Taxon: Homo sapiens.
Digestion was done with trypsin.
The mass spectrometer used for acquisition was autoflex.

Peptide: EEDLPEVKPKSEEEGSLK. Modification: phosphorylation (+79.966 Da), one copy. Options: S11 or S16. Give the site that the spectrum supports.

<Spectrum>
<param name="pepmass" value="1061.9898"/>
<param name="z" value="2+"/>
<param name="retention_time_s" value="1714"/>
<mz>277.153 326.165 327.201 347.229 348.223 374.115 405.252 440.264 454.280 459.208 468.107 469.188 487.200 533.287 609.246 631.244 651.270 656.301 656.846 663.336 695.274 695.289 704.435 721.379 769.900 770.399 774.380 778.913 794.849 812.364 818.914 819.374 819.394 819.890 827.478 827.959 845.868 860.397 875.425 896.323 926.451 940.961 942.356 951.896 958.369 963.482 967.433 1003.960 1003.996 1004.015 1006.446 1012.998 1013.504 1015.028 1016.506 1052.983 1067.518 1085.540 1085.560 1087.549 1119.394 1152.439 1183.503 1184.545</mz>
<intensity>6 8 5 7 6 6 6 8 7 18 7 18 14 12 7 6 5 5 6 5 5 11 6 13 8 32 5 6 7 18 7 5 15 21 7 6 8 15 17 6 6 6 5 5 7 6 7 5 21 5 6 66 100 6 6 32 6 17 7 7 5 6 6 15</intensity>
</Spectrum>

The peptide is EEDLPEVKPKS(+79.97)EEEGSLK, with the modification on S11. The signal assigned to y3 at 347.229 and y5 at 533.287 is compatible with S11 and not with S16.

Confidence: 95%
Assigned peaks:
- prec-H3PO4++ isotope, 1013.504
- prec-H3PO4++, 1012.998
- prec-H2O++, 1052.983
- b4-H2O, 469.188
- b7, 812.364
- y15++, 875.425
- y10-H3PO4, 1085.540
- y8-H3PO4, 860.397
- b4, 487.200
- y13-H3PO4++, 721.379
- y5, 533.287
- b6-H2O, 695.289
- internal DLP, 326.165
- y14-H3PO4++, 769.900
- y8, 958.369
- y3, 347.229
- y12-H3PO4++, 656.846
- b3, 374.115
- y10, 1183.503
- y11++, 656.301